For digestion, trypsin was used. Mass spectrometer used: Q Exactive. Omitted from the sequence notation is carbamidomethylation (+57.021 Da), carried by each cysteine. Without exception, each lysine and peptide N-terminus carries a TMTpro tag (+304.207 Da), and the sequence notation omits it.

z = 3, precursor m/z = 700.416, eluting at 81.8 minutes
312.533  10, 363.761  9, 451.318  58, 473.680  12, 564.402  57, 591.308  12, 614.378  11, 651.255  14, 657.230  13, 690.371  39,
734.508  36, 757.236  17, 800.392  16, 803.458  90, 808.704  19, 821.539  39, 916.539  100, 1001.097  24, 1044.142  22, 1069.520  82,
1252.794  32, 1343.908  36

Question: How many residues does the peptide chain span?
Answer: Residues: 14.

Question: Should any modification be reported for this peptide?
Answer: No modifications to list.

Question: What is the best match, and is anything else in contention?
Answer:
* GDNVLINTFSGLLK (confidence 0.99)

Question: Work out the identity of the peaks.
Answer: 451.318 -> y1, 564.402 -> y2, 591.308 -> b3, 690.371 -> b4, 734.508 -> y4, 803.458 -> b5, 821.539 -> y5, 916.539 -> b6

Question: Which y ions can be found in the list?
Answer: y1, y2, y4 and y5.

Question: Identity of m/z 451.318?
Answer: The ion at m/z 451.318 is y1, corresponding to the last residue (K), charge 1+.